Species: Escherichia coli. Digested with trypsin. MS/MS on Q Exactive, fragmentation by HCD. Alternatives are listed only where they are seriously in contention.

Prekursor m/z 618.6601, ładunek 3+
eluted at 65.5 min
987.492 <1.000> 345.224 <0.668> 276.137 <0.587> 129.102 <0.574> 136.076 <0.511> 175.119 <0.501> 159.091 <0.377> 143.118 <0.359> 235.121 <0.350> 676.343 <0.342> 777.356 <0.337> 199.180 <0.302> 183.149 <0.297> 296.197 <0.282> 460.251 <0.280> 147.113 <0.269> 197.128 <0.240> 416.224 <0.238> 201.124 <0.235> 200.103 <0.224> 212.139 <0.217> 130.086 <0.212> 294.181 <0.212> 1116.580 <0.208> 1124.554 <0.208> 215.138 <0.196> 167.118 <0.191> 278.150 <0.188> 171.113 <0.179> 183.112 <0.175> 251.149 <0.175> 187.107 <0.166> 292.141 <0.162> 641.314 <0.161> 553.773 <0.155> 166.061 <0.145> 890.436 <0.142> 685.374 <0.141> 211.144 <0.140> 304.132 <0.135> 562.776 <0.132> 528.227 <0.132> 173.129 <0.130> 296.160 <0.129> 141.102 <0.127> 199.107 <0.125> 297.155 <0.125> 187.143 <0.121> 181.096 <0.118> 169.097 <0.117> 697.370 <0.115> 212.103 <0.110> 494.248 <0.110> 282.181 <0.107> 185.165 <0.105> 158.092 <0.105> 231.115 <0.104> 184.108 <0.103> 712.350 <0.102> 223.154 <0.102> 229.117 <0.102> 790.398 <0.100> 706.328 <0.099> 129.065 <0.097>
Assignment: [+57.0215]-M[+15.9949]VVTLIHPIAMDDGLR [70%]
Precursor neutral mass: 1852.958 Da
Fragment matches:
mz,ion
175.119,y1
345.224,y3
460.251,y4
777.356,y7
890.436,y8
987.492,y9
494.248,y9++
1124.554,y10
562.776,y10++
304.132,b2
158.092,y1-NH3
553.773,y10-H2O++
276.137,a2
282.181,int. PIA